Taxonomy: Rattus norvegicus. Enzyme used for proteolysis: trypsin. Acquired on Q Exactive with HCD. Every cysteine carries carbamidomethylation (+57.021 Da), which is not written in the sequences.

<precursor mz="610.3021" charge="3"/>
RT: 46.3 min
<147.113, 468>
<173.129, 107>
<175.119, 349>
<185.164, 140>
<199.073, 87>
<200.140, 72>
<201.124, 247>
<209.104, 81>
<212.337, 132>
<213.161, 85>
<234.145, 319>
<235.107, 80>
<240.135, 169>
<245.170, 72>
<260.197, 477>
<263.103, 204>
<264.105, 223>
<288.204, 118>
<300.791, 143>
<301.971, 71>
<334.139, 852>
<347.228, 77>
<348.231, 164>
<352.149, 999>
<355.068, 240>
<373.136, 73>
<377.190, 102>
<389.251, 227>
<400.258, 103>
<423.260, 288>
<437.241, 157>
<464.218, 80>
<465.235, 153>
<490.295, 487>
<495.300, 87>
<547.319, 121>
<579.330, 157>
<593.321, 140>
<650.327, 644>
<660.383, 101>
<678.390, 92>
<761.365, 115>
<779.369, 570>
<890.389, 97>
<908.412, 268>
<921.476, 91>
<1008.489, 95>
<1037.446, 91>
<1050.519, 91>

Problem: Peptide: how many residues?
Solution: The peptide is 15 residues long.

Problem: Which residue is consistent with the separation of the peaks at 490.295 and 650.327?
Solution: The distance between the peaks is 160.032, which fits the residue mass of cysteine (C) with carbamidomethylation, 160.031.

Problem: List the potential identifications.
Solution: EKLHAVNEEECTTLR, very high, 99%

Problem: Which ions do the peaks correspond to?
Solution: 175.119 (y1 +R), 288.204 (y2 +L), 389.251 (y3 +T), 490.295 (y4 +T), 650.327 (y5 +C), 779.369 (y6 +E), 908.412 (y7 +E), 1037.446 (y8 +E), 579.330 (b5), 678.390 (b6 +V), 921.476 (b8 +NE), 1050.519 (b9 +E), 761.365 (y6-H2O), 890.389 (y7-H2O), 240.135 (b2-H2O), 660.383 (b6-H2O), 373.136 (int. NEE)

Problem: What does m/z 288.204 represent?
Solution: The ion observed at m/z 288.204 is y2. It represents the last 2 residues (LR), charge 1+.